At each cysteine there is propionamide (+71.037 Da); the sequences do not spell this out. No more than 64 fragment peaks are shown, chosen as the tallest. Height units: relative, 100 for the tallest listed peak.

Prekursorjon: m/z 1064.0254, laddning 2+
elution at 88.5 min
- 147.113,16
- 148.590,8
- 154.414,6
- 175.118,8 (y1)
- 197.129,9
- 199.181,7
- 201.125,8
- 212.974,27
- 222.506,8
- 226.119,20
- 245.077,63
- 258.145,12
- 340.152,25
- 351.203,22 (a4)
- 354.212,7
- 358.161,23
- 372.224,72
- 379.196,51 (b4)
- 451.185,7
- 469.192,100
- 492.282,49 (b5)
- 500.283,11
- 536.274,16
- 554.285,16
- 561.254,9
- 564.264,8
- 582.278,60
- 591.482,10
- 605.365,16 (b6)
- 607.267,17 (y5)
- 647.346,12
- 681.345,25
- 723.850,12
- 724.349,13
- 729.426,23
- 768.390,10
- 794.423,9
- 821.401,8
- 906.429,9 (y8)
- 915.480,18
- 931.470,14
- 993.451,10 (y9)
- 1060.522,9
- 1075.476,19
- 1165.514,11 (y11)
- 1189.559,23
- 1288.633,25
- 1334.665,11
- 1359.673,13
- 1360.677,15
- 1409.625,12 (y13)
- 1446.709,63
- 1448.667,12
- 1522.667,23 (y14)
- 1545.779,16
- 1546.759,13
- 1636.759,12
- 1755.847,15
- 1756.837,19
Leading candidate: [Gln->pyro-Glu]-QPAVLILDEATSALDSESER (0.90)
Modified residues: cyclisation to pyroglutamate on the N-terminus
Formula: C90H147N23O36
Explained intensity: 19%
Bond coverage: 9 of 19
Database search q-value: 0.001
Protein's organism: Bos taurus
Residues whose order the peaks leave open: Q1-V4, D8-E9, A10-T11, A13-D15, S16-E19

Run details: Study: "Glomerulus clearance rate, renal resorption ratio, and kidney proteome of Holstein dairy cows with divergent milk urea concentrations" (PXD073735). The analysed material came from Bos taurus. Sample details: strain: German Holstein; material: kidney cortex and medulla; medium: total mixed ration, 15% crude protein. Protease: trypsin. Note that the instrument was Q Exactive HF.